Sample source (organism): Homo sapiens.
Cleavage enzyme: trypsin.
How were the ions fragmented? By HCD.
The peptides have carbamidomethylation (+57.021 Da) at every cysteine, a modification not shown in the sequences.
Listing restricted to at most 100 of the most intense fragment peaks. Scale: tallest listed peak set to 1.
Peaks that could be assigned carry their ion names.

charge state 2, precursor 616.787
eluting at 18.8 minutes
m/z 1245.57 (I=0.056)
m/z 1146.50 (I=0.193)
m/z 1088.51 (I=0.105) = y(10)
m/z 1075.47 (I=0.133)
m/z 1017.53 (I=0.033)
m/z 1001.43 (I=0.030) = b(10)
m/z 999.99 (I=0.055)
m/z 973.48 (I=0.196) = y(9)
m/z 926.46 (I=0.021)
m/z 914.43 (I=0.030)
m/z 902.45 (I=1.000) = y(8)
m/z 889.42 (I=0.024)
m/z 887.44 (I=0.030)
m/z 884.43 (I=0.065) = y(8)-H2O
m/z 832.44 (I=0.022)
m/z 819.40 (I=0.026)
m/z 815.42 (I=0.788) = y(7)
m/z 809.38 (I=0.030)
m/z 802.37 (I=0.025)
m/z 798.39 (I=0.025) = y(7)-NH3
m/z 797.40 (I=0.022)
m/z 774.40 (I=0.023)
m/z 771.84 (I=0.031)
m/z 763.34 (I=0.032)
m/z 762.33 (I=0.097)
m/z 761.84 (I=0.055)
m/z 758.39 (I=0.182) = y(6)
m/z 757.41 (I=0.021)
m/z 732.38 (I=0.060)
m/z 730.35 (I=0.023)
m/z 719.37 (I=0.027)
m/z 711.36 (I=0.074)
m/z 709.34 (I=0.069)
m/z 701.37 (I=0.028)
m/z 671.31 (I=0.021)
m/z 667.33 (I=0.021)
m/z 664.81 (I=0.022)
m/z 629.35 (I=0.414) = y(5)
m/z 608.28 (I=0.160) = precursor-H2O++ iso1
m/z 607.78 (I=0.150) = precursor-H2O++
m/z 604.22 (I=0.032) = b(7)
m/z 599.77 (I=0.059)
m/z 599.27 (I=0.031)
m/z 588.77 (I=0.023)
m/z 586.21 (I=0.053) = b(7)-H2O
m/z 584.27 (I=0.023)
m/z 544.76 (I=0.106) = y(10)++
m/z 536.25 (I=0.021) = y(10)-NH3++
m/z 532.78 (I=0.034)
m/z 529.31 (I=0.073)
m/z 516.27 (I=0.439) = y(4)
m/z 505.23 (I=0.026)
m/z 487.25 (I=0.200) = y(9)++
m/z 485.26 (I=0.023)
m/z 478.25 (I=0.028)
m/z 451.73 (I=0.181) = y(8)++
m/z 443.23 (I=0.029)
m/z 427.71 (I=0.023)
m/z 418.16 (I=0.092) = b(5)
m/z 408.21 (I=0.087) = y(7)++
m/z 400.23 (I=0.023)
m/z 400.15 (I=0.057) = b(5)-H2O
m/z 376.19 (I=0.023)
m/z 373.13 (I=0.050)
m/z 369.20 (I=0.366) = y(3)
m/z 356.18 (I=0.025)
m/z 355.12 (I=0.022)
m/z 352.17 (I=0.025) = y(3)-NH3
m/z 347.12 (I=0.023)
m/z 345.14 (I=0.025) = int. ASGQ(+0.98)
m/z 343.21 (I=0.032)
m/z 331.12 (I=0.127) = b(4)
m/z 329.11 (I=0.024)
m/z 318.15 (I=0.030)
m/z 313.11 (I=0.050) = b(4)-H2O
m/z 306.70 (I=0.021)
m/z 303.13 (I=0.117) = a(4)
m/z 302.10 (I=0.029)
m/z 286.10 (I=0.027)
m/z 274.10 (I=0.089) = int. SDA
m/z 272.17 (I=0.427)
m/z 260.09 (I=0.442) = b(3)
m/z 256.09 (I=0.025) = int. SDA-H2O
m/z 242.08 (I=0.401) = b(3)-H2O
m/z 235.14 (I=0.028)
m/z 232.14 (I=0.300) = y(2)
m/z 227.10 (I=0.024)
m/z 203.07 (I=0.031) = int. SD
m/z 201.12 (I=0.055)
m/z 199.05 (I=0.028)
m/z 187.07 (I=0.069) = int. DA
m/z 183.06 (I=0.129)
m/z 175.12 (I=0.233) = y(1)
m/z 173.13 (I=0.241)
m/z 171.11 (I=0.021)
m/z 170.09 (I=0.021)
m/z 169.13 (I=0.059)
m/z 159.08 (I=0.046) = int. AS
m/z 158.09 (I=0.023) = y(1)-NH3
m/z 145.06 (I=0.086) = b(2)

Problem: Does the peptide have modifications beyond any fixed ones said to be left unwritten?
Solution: Yes. Modification list: deamidation on Q7.

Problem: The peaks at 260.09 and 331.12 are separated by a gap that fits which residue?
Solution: Observed 71.03, residue mass 71.04, matched to alanine (A).

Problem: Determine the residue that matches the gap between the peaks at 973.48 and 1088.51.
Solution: The residue matching the gap of 115.03 is aspartate (D), residue mass 115.03.

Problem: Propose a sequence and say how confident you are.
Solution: GSDASGQ(+0.98)LFHGR - very high, 99%

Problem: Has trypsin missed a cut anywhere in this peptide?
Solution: No site was missed.

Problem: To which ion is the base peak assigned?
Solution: The signal at m/z 902.45 corresponds to y(8), namely the last 8 residues (SGQLFHGR), charge 1+.

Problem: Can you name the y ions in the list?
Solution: y1, y2, y3, y4, y5, y6, y7, y8, y9 and y10.

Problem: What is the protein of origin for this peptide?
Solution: 1-phosphatidylinositol 4,5-bisphosphate phosphodiesterase gamma-1 (PLCG1, P19174), residues 1232 to 1243.